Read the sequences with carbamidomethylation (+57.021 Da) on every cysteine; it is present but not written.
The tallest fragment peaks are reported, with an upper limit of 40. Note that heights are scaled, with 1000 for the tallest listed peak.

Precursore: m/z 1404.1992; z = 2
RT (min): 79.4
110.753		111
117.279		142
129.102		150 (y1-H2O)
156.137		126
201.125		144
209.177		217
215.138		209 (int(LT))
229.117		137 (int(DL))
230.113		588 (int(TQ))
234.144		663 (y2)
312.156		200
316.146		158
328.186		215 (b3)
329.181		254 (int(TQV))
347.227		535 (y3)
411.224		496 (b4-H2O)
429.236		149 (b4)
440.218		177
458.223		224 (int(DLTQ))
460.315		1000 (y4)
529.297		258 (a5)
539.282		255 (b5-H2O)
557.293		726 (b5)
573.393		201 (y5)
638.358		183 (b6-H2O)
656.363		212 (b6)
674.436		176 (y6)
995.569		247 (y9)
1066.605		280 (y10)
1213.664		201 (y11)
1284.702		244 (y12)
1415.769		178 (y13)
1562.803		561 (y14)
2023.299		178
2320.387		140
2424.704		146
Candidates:
* VDLTQVMDDEVFMAFASYATIILSK (prob. 99%)
Formula: C127H199N27O40S2; Precursor error: +1.0 ppm; Bonds covered: 15 of 24; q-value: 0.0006; Protein: Microsomal glutathione S-transferase 1 (MGST1, P10620); Taxon: Homo sapiens; Order taken from the database: V1-L3, M7-V11, S17-A19, S24-K25

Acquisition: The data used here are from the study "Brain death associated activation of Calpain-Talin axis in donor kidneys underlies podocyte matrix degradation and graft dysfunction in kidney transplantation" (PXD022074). Sample species: Homo sapiens. The sample: run type: fraction series; material: kidney cortex biopsy, pooled; fraction: gel slice 22. The proteins were cleaved with trypsin. Source instrument: Q Exactive HF.